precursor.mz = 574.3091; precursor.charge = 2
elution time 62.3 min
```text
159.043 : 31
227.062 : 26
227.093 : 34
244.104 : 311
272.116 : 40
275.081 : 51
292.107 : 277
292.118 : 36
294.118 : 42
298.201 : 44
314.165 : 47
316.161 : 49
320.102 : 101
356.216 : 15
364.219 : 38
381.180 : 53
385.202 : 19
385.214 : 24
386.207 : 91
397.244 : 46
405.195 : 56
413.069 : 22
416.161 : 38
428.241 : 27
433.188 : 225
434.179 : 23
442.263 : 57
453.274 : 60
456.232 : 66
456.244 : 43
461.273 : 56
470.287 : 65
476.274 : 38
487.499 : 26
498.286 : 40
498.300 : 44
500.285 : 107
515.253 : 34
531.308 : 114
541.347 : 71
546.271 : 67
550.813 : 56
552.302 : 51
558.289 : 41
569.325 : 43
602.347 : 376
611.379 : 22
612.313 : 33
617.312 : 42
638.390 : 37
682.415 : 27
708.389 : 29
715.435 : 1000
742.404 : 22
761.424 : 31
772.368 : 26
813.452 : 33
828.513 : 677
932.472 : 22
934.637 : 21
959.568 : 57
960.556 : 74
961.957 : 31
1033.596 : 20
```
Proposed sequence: (cam)-MMLLAAELAK (tentative) / (cam)-MMILAAELAK (tentative) / M(cam)MLLAAELAK (speculative)
Measured neutral mass: 1146.604 Da
Peak labels, taking the likeliest candidate: [(531.308, "y5"), (602.347, "y6"), (715.435, "y7"), (828.513, "y8"), (959.568, "y9"), (320.102, "b2"), (433.188, "b3"), (546.271, "b4"), (617.312, "b5"), (442.263, "y4-H2O"), (292.118, "a2"), (405.195, "a3")]

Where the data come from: Digest: trypsin.